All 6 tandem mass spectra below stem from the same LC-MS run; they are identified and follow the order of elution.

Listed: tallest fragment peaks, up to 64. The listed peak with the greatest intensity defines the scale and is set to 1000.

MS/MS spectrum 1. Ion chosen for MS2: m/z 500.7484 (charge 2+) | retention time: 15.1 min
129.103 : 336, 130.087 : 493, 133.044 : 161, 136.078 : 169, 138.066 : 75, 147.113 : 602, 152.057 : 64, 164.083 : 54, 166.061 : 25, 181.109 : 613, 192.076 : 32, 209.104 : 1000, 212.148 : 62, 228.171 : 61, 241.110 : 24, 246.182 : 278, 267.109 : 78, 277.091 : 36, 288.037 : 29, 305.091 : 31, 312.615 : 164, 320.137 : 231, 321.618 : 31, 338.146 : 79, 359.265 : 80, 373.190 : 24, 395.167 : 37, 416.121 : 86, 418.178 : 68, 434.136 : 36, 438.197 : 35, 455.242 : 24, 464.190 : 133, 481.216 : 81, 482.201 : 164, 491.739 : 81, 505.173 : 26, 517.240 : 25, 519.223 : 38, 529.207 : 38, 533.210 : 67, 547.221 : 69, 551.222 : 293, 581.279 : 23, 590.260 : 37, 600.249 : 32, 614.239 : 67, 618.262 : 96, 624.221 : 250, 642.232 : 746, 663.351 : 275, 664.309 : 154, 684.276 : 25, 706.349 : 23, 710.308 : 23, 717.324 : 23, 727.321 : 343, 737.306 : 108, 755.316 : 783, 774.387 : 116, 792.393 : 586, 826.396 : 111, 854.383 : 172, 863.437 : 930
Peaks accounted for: {"209.104": "b2", "863.437": "y8", "755.316": "b7", "642.232": "b6", "181.109": "a2", "147.113": "y1", "792.393": "y7", "130.087": "y1-NH3", "727.321": "a7", "129.103": "y1-H2O", "246.182": "y2", "663.351": "y6", "624.221": "b6-H2O", "320.137": "b3-H2O", "854.383": "b8", "312.615": "b6-H2O 2+", "482.201": "b5", "133.044": "C(cam) immonium", "464.190": "b5-H2O", "774.387": "y7-H2O", "737.306": "b7-H2O", "491.739": "parent-H2O 2+", "359.265": "y3", "338.146": "b3", "418.178": "int GSC[Carbamidomethyl]L", "614.239": "a6", "228.171": "y2-H2O", "395.167": "b4", "434.136": "int EGSC[Carbamidomethyl]", "305.091": "int GSC[Carbamidomethyl]", "321.618": "b6 2+", "373.190": "int C[Carbamidomethyl]LV"}
Peptide: HAEGSC[Carbamidomethyl]LVK
ID confidence: 99%
Molecular formula: C41H69N13O14S
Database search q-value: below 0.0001

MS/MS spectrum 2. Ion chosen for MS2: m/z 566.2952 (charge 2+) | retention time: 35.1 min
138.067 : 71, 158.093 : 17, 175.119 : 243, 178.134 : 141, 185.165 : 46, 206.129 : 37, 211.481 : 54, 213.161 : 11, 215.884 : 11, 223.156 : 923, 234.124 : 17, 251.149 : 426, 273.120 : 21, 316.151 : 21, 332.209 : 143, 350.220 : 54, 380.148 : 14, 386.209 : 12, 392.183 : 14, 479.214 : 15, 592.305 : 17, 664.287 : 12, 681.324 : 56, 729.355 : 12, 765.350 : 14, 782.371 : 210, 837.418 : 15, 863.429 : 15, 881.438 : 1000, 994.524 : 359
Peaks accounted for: {"881.438": "y7", "223.156": "a2", "251.149": "b2", "994.524": "y8", "175.119": "y1", "782.371": "y6", "332.209": "b3-H2O", "681.324": "y5", "350.220": "b3", "185.165": "int IV-CO", "316.151": "int VTD", "273.120": "y2-NH3", "158.093": "y1-NH3", "863.429": "y7-H2O", "479.214": "int VTDY", "392.183": "int DYI", "765.350": "y6-NH3", "380.148": "int TDY", "729.355": "b6", "386.209": "y3-NH3", "213.161": "int IV"}
Peptide: HIVTDYIDR
ID confidence: 99%
Molecular formula: C50H78N14O16
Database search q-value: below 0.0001

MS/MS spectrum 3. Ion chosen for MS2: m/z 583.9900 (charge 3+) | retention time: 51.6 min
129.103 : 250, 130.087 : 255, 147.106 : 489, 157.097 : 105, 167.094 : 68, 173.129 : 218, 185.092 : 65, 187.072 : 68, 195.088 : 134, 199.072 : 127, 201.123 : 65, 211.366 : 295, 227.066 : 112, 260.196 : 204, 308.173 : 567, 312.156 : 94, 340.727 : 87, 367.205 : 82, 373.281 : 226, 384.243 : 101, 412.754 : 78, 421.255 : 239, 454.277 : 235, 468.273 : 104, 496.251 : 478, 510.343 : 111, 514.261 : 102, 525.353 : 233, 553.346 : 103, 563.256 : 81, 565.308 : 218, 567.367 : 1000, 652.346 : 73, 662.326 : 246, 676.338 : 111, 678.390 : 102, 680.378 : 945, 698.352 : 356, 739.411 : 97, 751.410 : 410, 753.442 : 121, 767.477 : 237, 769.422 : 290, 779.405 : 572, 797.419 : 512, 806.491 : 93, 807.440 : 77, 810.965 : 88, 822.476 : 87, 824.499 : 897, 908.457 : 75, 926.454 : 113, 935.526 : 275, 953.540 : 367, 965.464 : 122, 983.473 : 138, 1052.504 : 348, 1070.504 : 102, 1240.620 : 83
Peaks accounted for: {"567.367": "y5", "824.499": "y8", "779.405": "b7-H2O", "308.173": "int IGH", "797.419": "b7", "496.251": "b4-H2O", "953.540": "y9", "698.352": "b6", "1052.504": "b10-H2O", "769.422": "a7", "935.526": "y9-H2O", "130.087": "y1-NH3", "129.103": "y1-H2O", "421.255": "int IGHL", "767.477": "y7", "454.277": "int IRPS", "373.281": "y3", "173.129": "int SI-CO", "260.196": "y2", "983.473": "b9", "195.088": "int GH", "965.464": "b9-H2O", "753.442": "y14 2+", "926.454": "b8", "227.066": "b2-H2O", "510.343": "y4", "157.097": "int PS-CO", "468.273": "y9-H2O 2+", "514.261": "b4", "1070.504": "b10", "384.243": "y7 2+", "806.491": "y8-H2O", "810.965": "y15 2+", "340.727": "y6 2+", "1240.620": "b12", "412.754": "y8 2+", "908.457": "b8-H2O", "187.072": "int EG", "167.094": "int GH-CO", "185.092": "int PS", "201.123": "int SI"}
Peptide: EDIRPSVEGSIGHLLK
ID confidence: 99%
Molecular formula: C76H128N22O25
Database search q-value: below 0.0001

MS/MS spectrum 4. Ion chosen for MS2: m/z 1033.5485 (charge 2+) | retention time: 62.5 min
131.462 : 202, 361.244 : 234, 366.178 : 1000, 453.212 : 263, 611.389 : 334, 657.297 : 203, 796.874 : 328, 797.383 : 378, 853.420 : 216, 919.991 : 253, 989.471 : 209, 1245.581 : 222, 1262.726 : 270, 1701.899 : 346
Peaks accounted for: {"366.178": "b3", "797.383": "b16 2+ M+1", "611.389": "y5", "796.874": "b16 2+", "1262.726": "y13", "453.212": "b4", "361.244": "y3", "1245.581": "b13", "853.420": "b17 2+", "657.297": "b6"}
Peptide: DLHSGFFGGAAANPIHILTK
ID confidence: 90%
Molecular formula: C95H144N26O26
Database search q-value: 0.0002

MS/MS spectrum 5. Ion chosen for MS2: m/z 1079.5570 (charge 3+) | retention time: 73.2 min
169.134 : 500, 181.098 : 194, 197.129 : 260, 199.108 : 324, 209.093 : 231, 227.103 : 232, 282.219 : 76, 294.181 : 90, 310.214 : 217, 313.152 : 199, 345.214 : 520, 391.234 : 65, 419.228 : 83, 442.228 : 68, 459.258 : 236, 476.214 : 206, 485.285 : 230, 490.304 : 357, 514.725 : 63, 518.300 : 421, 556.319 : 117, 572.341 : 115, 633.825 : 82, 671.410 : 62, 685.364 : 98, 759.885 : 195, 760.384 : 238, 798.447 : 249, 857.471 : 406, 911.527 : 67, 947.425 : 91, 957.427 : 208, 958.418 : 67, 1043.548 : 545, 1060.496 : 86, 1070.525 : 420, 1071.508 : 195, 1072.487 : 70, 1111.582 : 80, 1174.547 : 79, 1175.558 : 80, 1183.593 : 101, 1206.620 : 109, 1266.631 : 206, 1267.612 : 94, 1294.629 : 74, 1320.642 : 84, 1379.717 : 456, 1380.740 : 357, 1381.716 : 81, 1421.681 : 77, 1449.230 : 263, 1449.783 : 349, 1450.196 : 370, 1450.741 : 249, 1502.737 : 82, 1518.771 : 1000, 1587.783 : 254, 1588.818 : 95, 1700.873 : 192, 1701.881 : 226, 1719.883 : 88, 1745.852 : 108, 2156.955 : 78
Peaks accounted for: {"1518.771": "y13", "1043.548": "y9", "345.214": "y3", "169.134": "int PV-CO", "518.300": "b5-H2O", "857.471": "y8", "199.108": "a2", "1449.230": "y26 2+", "197.129": "int PV", "1587.783": "b15-H2O", "760.384": "y13 2+ M+1", "459.258": "y4", "227.103": "b2", "209.093": "b2-H2O", "1701.881": "b16-NH3", "310.214": "int IPV", "476.214": "int PTNY", "313.152": "int PTN", "759.885": "y13 2+", "1700.873": "b16-H2O", "572.341": "y5", "1206.620": "y10", "1745.852": "y16", "1320.642": "y11", "419.228": "b4-H2O", "1421.681": "y12", "1294.629": "y23 2+", "442.228": "y4-NH3", "671.410": "y6"}
Peptide: EPIPVLPTVHYNMGGIPTNYWGEVLNPTK
ID confidence: 99%
Molecular formula: C150H226N36O42S
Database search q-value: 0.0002

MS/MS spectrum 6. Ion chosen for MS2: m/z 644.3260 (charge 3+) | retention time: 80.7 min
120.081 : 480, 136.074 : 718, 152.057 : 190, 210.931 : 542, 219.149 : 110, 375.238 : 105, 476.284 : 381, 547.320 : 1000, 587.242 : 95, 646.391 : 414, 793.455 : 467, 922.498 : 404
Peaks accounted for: {"547.320": "y5", "136.074": "Y immonium", "120.081": "F immonium", "793.455": "y7", "646.391": "y6", "922.498": "y8", "476.284": "y4", "375.238": "y3"}
Peptide: LQSVSEMAYEFVATSLR
ID confidence: 90%
Molecular formula: C85H135N21O28S
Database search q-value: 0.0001

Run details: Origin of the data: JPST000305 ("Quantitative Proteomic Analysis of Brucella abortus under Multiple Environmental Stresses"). The sample material stems from Brucella abortus. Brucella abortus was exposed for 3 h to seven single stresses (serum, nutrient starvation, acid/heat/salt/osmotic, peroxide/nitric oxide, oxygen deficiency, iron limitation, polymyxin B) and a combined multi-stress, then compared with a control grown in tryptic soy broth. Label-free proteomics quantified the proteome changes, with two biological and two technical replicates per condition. Experimental condition: strain: 104-M; material: cells. Digest: trypsin. Instrument used: Q Exactive.